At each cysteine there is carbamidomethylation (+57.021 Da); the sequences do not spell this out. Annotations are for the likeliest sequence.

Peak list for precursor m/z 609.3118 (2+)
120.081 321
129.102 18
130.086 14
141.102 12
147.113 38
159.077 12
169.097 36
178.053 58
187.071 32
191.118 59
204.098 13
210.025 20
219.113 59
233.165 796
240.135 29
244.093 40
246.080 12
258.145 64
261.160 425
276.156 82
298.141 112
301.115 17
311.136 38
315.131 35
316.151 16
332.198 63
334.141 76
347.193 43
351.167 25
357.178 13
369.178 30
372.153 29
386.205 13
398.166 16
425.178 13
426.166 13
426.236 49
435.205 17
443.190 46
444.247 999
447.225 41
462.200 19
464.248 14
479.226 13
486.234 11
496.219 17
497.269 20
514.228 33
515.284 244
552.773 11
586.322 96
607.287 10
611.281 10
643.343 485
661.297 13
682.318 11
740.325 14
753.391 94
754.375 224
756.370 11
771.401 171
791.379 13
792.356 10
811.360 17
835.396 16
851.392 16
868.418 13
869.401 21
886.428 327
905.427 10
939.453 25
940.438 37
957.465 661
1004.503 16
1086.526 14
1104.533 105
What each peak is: 147.113 y1 +K | 276.156 y2 +E | 347.193 y3 +A | 444.247 y4 +P | 515.284 y5 +A | 586.322 y6 +A | 643.343 y7 +G | 771.401 y8 +Q | 386.205 y8++ | 886.428 y9 +D | 957.465 y10 +A | 1104.533 y11 +F | 552.773 y11++ | 261.160 b2 +LF | 332.198 b3 +A | 447.225 b4 +D | 129.102 y1-H2O | 130.086 y1-NH3 | 258.145 y2-H2O | 426.236 y4-H2O | 497.269 y5-H2O | 753.391 y8-H2O | 754.375 y8-NH3 | 868.418 y9-H2O | 869.401 y9-NH3 | 435.205 y9-NH3++ | 939.453 y10-H2O | 940.438 y10-NH3 | 1086.526 y11-H2O | 756.370 b8-H2O | 233.165 a2 | 141.102 internal AP-CO | 159.077 internal AD-CO | 169.097 internal AP | 187.071 internal AD | 191.118 internal FA-CO | 219.113 internal FA | 240.135 internal AAP | 244.093 internal DQ | 298.141 internal PAE | 301.115 internal DQG | 315.131 internal ADQ | 334.141 internal FAD | 369.178 internal APAE | 372.153 internal ADQG | 462.200 internal FADQ | 120.081 imm F
Peptide call: LFADQGAAPAEK, 99%
Modified residues: none | Theoretical neutral mass: 1216.6088 Da | Error: +0.2 ppm | Share of listed intensity explained: 92% | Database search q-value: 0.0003 | Precursor neutral mass: 1216.609 Da

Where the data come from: The sample was sourced from Mus musculus. Sample conditions: strain: EGFP-SSC cell line; material: spermatogonial stem cell lysate; treatment: H3K9me2 peptide bait; time: 48 h differentiation co-culture; extract: biotin-streptavidin peptide pull-down, on-bead digest. Digested with trypsin. Analysis was carried out on Orbitrap Fusion Lumos. These are deconvoluted peaks, so an ion of higher charge, the precursor included, can appear at its 1+ m/z.